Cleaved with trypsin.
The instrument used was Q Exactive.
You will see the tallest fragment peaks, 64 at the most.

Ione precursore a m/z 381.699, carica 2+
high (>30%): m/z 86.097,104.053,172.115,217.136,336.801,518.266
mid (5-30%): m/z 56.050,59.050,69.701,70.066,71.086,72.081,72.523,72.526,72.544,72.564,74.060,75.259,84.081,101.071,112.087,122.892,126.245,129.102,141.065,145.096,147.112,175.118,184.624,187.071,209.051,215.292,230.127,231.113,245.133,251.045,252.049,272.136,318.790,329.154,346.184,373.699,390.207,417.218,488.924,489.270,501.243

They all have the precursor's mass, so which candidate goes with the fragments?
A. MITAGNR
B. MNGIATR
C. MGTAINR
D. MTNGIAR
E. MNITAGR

Result: A, MITAGNR. Count of matched b and y ions: 5 for A, 1 for B, 1 for C, 1 for D and 1 for E.

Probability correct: 0.85
Fragment annotation: 74.060 = imm. T, 86.097 = imm. L/I, 104.053 = imm. M, 112.087 = imm. R-NH3, 175.118 = y1, 217.136 = a2, 245.133 = b2, 272.136 = y2-NH3, 329.154 = y3-NH3, 346.184 = b3, 417.218 = b4, 501.243 = y5-NH3, 518.266 = y5